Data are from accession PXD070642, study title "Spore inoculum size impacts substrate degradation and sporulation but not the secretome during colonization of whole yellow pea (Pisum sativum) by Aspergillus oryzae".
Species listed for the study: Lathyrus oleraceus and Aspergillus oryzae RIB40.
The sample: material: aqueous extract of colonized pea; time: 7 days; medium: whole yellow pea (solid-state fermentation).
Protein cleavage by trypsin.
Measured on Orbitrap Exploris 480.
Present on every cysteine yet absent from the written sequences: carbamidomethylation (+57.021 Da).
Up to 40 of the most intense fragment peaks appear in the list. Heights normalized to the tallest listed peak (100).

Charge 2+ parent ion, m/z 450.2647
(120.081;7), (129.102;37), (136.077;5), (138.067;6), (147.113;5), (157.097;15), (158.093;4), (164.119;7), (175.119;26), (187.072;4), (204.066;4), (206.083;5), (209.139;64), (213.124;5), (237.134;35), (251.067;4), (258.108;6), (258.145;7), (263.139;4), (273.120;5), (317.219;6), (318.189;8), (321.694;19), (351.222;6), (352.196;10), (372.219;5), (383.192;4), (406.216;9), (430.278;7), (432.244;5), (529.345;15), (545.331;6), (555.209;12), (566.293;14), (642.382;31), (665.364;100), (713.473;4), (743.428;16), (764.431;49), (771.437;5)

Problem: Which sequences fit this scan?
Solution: GVTPLDGIK
Est. probability: 99%
Runners-up: none close

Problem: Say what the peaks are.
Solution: 147.113 [y1 +K], 317.219 [y3 +GI], 432.244 [y4 +D], 545.331 [y5 +L], 642.382 [y6 +P], 321.694 [y6²⁺], 743.428 [y7 +T], 372.219 [y7²⁺], 157.097 [b2 +GV], 258.145 [b3 +T], 129.102 [a2], 383.192 [internal PLDG]